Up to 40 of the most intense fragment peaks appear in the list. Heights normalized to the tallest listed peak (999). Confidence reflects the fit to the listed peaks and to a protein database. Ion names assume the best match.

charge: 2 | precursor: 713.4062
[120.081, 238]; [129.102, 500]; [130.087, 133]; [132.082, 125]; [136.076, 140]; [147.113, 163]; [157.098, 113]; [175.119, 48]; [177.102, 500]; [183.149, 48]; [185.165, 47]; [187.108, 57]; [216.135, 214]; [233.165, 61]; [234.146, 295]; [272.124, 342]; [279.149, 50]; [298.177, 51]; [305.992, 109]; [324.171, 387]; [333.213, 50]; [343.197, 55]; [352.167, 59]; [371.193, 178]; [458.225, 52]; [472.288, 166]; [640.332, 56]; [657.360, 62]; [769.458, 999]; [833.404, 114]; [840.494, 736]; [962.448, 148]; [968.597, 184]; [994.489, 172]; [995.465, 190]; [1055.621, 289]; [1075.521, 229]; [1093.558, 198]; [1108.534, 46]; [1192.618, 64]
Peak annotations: 175.119 [y1 +R]; 472.288 [y4 +PSL]; 769.458 [y7 +PSI]; 840.494 [y8 +A]; 968.597 [y9 +K]; 1055.621 [y10 +S]; 157.098 [b1 +(+43.01)-L]; 272.124 [b2 +D]; 371.193 [b3 +V]; 458.225 [b4 +S]; 657.360 [b6 +KA]; 640.332 [b6-17]; 129.102 [a1]; 343.197 [a3]; 187.108 [internal-VS]; 216.135 [internal-SK]; 298.177 [internal-PSI]
Best candidate: (+43.01)-LDVSKAPSIPSLR, 0.85
Mass error: -0.6 ppm; Bond coverage: 8 of 12; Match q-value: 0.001; From protein: Coenzyme A disulfide reductase (CoA-disulfide reductase) (CoADR) (CD630_17970, Q187A7); Residues whose order the peaks leave open: P7-I9, P10-L12

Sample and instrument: This sample is of Clostridioides difficile 630 origin. Sample conditions: strain: 630; material: spores; extract: total spore proteins, urea 8 M. Cleavage enzyme: trypsin. Tandem mass spectra were obtained on Q Exactive HF by means of HCD fragmentation.